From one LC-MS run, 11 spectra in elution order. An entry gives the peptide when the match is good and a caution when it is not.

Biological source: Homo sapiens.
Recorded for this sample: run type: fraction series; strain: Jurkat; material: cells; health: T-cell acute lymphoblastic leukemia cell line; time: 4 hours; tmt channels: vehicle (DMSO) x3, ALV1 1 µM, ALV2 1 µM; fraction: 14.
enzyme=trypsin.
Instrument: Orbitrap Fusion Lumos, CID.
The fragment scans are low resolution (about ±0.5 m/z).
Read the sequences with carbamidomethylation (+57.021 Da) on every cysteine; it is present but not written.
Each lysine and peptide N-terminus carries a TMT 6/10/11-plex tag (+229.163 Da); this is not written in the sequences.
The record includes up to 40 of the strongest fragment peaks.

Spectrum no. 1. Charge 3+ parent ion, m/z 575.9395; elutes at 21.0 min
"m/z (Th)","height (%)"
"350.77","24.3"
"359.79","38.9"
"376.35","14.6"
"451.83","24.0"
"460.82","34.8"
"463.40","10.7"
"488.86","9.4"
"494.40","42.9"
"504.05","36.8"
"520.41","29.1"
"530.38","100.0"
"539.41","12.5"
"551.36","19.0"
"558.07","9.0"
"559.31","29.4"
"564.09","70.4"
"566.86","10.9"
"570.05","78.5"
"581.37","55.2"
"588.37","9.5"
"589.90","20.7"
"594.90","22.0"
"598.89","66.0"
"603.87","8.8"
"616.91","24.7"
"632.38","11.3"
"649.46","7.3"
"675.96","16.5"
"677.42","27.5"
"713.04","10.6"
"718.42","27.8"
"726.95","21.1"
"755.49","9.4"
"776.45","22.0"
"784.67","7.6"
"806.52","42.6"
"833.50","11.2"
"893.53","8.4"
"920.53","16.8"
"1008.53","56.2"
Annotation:
mz,ion
494.40,y4
581.37,y5
718.42,y6
359.79,y6 2+
833.50,y7
920.53,y8
460.82,y8 2+
598.89,y10 2+
530.38,b3
677.42,b4
806.52,b5
893.53,b6
1008.53,b7
616.91,b9 2+
726.95,b11 2+
776.45,b12 2+
451.83,y8-H2O 2+
589.90,y10-H2O 2+
675.96,y12-H2O 2+
649.46,a4
350.77,y6-H2O 2+ or y9 3+
570.05,parent-H2O 3+
Top candidate: QGDFESDHSGYVR
Estimated confidence: 0.99
Calculated mass: 1724.7957 Da; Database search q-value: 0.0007

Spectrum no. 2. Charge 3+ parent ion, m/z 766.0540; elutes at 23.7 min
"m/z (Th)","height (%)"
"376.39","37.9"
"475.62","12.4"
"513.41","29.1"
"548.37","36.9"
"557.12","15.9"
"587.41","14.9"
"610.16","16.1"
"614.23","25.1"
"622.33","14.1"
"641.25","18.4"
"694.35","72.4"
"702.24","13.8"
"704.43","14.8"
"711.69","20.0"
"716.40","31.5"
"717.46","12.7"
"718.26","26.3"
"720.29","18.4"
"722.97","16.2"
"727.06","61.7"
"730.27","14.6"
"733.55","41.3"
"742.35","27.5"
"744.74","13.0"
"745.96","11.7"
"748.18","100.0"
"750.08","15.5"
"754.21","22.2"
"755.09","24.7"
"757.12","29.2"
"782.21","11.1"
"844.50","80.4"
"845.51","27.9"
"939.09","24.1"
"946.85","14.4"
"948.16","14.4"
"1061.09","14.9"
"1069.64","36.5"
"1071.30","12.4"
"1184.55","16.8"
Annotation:
mz,ion
376.39,y1
513.41,y2
641.25,y3
742.35,y4
557.12,y7 2+
614.23,y8 2+
727.06,y10 2+
587.41,b3
716.40,b4
844.50,b5
1069.64,b7
1184.55,b8
717.46,b4 isotope
845.51,b5 isotope
Top candidate: GNWEQPQN[+0.9840]QNQTQHK
Estimated confidence: 0.80
Other possibilities: GNWEQPQNQN[+0.9840]QTQHK, probability 0.05; GNWEQPQNQNQ[+0.9840]TQHK, probability 0.05
The peaks do not settle the modification site.

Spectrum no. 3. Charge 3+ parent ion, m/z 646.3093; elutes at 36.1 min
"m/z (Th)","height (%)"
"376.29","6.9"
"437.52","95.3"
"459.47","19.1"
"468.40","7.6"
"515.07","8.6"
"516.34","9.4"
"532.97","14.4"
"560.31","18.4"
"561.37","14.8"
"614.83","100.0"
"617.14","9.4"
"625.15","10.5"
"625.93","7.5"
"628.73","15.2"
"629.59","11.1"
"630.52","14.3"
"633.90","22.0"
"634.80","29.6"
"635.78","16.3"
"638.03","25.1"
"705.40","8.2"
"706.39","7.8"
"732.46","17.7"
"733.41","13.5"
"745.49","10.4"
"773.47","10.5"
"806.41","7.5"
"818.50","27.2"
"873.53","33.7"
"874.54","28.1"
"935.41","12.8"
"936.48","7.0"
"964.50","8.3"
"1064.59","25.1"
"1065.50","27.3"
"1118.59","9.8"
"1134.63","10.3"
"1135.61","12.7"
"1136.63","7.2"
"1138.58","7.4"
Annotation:
mz,ion
516.34,y4
873.53,y7
437.52,y7 2+
617.14,y10 2+
705.40,b5
806.41,b6
935.41,b7
468.40,b7 2+
1064.59,b8
532.97,b8 2+
459.47,b7-H2O 2+
936.48,b7 isotope
Top candidate: N[+0.9840]GDTSTEEPM[+15.9949]LNVQR
Estimated confidence: 0.75
Other possibilities: other, probability 0.25

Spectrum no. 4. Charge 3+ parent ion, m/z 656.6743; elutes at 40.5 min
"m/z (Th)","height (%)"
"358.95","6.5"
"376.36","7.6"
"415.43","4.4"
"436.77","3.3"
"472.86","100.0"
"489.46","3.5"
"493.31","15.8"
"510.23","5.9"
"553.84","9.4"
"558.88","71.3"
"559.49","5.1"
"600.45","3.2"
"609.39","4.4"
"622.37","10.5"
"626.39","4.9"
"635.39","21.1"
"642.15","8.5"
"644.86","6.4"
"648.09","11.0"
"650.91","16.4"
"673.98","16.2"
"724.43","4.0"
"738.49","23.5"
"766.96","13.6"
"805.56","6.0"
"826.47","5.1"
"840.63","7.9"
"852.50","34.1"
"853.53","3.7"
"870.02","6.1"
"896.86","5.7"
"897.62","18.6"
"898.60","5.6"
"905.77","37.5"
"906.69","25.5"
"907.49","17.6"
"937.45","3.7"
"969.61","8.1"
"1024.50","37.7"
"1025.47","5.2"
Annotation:
mz,ion
493.31,y4
622.37,y5
376.36,y6 2+
852.50,y7
1024.50,y9
805.56,y12 2+
358.95,b2 2+
415.43,b3 2+
472.86,b4 2+
558.88,b6 2+
609.39,b7 2+
673.98,b8 2+
738.49,b9 2+
766.96,b10 2+
840.63,b11 2+
897.62,b12 2+
600.45,b7-H2O 2+
650.91,parent-H2O 3+
853.53,y7 isotope
1025.47,y9 isotope
Top candidate: EKLN[+0.9840]GDTEEGFNR
Estimated confidence: 0.98
Calculated mass: 1967.0002 Da; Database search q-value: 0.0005

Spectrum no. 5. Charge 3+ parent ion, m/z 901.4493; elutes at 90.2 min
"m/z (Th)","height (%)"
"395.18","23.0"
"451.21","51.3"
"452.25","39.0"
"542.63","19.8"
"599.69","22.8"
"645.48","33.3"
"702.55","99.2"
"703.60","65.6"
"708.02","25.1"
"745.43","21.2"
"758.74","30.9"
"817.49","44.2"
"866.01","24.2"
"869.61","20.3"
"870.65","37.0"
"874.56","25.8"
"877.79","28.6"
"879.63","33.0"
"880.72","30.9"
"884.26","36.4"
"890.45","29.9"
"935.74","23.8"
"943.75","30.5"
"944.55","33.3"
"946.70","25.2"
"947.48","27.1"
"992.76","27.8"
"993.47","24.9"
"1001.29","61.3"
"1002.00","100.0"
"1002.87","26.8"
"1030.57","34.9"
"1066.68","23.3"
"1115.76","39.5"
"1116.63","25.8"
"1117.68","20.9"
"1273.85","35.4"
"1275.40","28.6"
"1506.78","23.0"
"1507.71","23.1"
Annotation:
mz,ion
645.48,y4
702.55,y5
817.49,y6
946.70,y7
542.63,y8 2+
599.69,y9 2+
745.43,b5
943.75,b14 2+
1001.29,b15 2+
1066.68,y8-NH3
Top candidate: DQ[+0.9840]VTAQEIFQDNHEDGPTAK
Estimated confidence: 0.60
Other possibilities: DQVTAQEIFQDN[+0.9840]HEDGPTAK, probability 0.10; DQVTAQ[+0.9840]EIFQDNHEDGPTAK, probability 0.10; other, probability 0.20
The peaks do not settle the modification site.

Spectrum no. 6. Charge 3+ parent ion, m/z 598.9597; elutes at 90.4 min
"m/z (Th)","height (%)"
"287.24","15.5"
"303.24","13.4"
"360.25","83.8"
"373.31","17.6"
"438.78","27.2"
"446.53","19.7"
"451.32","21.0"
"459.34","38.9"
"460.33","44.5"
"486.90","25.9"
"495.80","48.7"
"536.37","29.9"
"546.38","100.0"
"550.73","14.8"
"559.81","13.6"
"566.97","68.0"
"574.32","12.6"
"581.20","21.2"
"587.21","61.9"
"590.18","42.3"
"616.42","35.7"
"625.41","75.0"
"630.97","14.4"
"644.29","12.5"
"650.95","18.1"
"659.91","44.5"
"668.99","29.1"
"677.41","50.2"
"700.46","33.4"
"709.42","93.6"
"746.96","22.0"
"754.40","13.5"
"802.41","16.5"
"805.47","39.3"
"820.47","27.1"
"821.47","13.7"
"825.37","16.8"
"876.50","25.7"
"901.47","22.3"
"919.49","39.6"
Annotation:
mz,ion
303.24,y2
360.25,y3
459.34,y4
546.38,y5
677.41,y6
805.47,y7
876.50,y8
438.78,y8 2+
581.20,y11 2+
287.24,b1
820.47,b5
919.49,b6
495.80,b7 2+
559.81,b8 2+
625.41,b9 2+
668.99,b10 2+
746.96,b12 2+
901.47,b6-H2O
486.90,b7-H2O 2+
659.91,b10-H2O 2+
709.42,b11-H2O 2+
616.42,b9-H2O 2+ or b3-H2O
821.47,b5 isotope
Top candidate: GW[+31.9898]EEGVAQMSVGQR
Estimated confidence: 0.85
Other possibilities: other, probability 0.15
Calculated mass: 1793.8569 Da; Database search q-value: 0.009

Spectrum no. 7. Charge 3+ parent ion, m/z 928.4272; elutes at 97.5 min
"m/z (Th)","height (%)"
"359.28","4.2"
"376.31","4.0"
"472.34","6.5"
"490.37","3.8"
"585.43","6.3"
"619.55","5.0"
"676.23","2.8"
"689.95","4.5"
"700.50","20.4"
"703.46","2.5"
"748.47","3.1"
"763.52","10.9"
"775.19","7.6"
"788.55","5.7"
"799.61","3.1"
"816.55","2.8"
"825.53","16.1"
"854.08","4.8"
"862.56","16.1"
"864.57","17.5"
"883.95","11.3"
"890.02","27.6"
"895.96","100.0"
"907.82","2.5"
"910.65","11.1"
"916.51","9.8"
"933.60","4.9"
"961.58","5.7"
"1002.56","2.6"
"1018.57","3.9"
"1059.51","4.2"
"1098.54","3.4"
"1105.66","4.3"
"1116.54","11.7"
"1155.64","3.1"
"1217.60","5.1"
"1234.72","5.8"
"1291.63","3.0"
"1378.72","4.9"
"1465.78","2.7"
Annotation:
mz,ion
376.31,y1
490.37,y2
619.55,y3
748.47,y4
1002.56,y6
1059.51,y7
1116.54,y8
1217.60,y9
703.46,y11 2+
763.52,b5
862.56,b6
933.60,b7
1105.66,b9
1234.72,b10
1291.63,b11
1378.72,b12
689.95,b12 2+
1465.78,b13
359.28,y1-NH3
472.34,y2-H2O
825.53,b15-H2O 2+
854.08,b16-H2O 2+
1155.64,b22-H3PO4 2+
895.96,parent-H3PO4 3+
Top candidate: ADFTVVAGDEGSSTTGGSS[+79.9663]EENK
Estimated confidence: 0.55
Other possibilities: ADFTVVAGDEGSSTTGGS[+79.9663]SEENK, probability 0.40
The peaks do not settle the modification site.

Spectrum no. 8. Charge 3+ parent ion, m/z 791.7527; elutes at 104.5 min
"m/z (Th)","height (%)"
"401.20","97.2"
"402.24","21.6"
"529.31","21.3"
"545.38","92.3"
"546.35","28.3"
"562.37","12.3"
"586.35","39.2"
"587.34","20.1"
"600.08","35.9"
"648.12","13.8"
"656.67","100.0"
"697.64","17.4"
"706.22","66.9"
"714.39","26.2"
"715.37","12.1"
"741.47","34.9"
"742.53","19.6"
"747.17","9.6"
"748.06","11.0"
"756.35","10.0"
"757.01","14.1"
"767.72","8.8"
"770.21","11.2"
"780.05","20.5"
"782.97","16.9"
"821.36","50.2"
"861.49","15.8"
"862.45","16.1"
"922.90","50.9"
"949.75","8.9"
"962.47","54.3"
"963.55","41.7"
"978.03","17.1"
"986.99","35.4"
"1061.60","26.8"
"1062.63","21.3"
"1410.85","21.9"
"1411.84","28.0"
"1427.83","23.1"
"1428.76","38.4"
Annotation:
mz,ion
401.20,y3
529.31,y4
586.35,y5
714.39,y6
861.49,y7
962.47,y8
1061.60,y9
545.38,b3
741.47,b5
600.08,b10 2+
656.67,b11 2+
1410.85,b12
706.22,b12 2+
756.35,b13 2+
922.90,b16 2+
986.99,b17 2+
402.24,y3 isotope
546.35,b3 isotope
587.34,y5 isotope
715.37,y6 isotope
742.53,b5 isotope
963.55,y8 isotope
1062.63,y9 isotope
Top candidate: ESVPVGTGNQLVTFQGQPER at M+1
Estimated confidence: 0.90
Other possibilities: ESVPVGTGN[+0.9840]QLVTFQGQPER, probability 0.05
The 1 Da shift has two readings: isotope or deamidation.
Calculated mass: 2371.2335 Da; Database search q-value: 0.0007

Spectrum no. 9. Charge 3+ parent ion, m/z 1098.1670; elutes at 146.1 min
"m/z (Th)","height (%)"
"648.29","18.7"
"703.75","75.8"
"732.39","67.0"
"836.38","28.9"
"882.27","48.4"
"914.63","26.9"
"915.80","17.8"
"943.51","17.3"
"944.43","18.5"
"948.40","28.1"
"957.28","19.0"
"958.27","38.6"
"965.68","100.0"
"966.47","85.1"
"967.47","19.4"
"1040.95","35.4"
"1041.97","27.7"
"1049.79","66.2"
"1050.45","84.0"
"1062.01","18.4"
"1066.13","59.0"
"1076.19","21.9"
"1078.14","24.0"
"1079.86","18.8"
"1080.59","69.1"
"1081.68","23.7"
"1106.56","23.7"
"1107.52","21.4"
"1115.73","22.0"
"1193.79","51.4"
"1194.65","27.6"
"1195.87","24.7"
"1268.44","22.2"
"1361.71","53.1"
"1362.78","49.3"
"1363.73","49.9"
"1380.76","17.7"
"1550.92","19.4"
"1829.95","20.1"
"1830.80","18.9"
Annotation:
mz,ion
648.29,y5
836.38,y7
965.68,y18 2+
1049.79,y20 2+
1106.56,b9
1193.79,b10
1361.71,b12
943.51,b18 2+
1040.95,b20 2+
1194.65,b10 isotope
1362.78,b12 isotope
Top candidate: GAINMGDAFSPAPAGNQGPPPM[+15.9949]MGMNMNNR at M+2
Estimated confidence: 0.35
Other possibilities: GAINMGDAFSPAPAGNQGPPPMM[+15.9949]GMNMNNR at M+2, probability 0.20; other, probability 0.45
The peaks do not settle the modification site.

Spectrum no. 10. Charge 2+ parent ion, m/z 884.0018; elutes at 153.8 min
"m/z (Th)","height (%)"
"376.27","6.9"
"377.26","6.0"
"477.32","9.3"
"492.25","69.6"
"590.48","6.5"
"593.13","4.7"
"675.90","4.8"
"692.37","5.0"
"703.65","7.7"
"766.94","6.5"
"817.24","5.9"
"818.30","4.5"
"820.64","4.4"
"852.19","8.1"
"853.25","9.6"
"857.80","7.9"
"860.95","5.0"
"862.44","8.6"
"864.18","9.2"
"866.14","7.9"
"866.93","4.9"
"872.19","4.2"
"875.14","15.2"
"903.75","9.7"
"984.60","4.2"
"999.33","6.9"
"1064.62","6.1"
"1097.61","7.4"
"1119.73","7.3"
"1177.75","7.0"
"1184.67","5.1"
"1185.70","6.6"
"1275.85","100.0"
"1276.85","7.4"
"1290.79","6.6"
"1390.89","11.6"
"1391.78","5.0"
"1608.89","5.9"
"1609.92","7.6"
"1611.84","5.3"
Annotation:
mz,ion
376.27,y1
477.32,y2
590.48,y3
703.65,y4
903.75,y6
1119.73,y8
1275.85,y10
1390.89,y11
492.25,b2
1064.62,b8
1177.75,b9
1290.79,b10
875.14,parent-H2O 2+
1276.85,y10 isotope
Top candidate: FN[+0.9840]GVSEAELLTK
Estimated confidence: 0.99
Calculated mass: 1765.9868 Da; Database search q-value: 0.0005

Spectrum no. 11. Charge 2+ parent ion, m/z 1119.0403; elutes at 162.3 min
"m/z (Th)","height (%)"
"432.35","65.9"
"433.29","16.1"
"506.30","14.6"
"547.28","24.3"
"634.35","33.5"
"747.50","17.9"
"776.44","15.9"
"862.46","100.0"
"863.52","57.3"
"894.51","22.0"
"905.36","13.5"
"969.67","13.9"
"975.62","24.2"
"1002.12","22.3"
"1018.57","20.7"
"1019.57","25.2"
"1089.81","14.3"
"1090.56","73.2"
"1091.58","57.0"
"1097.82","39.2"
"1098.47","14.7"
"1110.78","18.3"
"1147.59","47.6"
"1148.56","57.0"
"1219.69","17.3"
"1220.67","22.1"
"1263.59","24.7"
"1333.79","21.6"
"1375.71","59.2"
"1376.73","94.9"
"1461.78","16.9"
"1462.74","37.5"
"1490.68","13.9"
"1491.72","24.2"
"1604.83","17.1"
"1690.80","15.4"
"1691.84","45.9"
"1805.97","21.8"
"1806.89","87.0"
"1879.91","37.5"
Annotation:
mz,ion
432.35,y4
547.28,y5
776.44,y7
905.36,y8
1018.57,y9
1147.59,y10
1375.71,y12
1490.68,y13
506.30,b2
634.35,b3
747.50,b4
862.46,b5
975.62,b6
1090.56,b7
1219.69,b8
1461.78,b10
1690.80,b12
1805.97,b13
433.29,y4 isotope
863.52,b5 isotope
1091.58,b7 isotope
Top candidate: EFQLDLDEIENDN[+0.9840]GTVR
Estimated confidence: 0.98
Calculated mass: 2236.0698 Da; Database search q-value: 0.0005